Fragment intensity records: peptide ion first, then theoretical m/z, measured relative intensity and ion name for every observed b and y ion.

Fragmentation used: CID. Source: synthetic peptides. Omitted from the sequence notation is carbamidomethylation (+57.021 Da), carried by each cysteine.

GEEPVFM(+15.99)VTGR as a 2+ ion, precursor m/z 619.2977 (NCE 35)
[461.7444,100] <y(8)²⁺>
[922.4815,59] <y(8)>
[726.3604,23] <y(6)>
[526.2657,22] <y(9)²⁺>
[579.2919,11] <y(5)>
[432.2565,10] <y(4)>
[333.1881,9] <y(3)>
[316.1139,8] <b(3)>
[512.2351,7] <b(5)>
[1006.4550,6] <b(9)>
[187.0713,6] <b(2)>
[659.3035,6] <b(6)>
[905.4073,5] <b(8)>
[806.3389,5] <b(7)>
[232.1404,5] <y(2)>
[825.4287,4] <y(7)>
[1051.5240,3] <y(9)>
[413.1667,3] <b(4)>
[413.2180,3] <y(7)²⁺>
[363.6838,2] <y(6)²⁺>
[1063.4764,1] <b(10)>
[175.1190,1] <y(1)>
[290.1496,1] <y(5)²⁺>

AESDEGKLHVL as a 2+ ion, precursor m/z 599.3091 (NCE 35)
[533.7618,100] <b(10)²⁺>
[484.2276,97] <b(9)²⁺>
[499.2693,71] <y(9)²⁺>
[967.4479,24] <b(9)>
[997.5313,20] <y(9)>
[666.4297,20] <y(6)>
[795.4723,13] <y(7)>
[201.0870,12] <b(2)>
[830.3890,10] <b(8)>
[563.7906,8] <y(10)²⁺>
[481.3133,8] <y(4)>
[231.1703,7] <y(2)>
[368.2292,7] <y(3)>
[532.1885,7] <b(5)>
[910.4993,6] <y(8)>
[403.1460,6] <b(4)>
[717.3050,4] <b(7)>
[288.1190,3] <b(3)>
[455.7533,3] <y(8)²⁺>
[398.2398,3] <y(7)²⁺>
[589.2100,3] <b(6)>
[609.4083,2] <y(5)>
[415.6982,1] <b(8)²⁺>
[1066.5164,1] <b(10)>
[359.1561,1] <b(7)²⁺>
[333.7185,1] <y(6)²⁺>
[1126.5739,1] <y(10)>
[305.2078,1] <y(5)²⁺>

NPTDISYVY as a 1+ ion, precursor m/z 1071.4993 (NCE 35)
[890.4254,100] <b(8)>
[791.3570,24] <b(7)>
[759.3560,12] <y(6)>
[541.2617,11] <b(5)>
[428.1776,7] <b(4)>
[628.2937,7] <b(6)>
[957.4564,4] <y(8)>
[644.3290,2] <y(5)>
[860.4036,1] <y(7)>
[444.2129,1] <y(3)>
[531.2449,1] <y(4)>
[313.1506,1] <b(3)>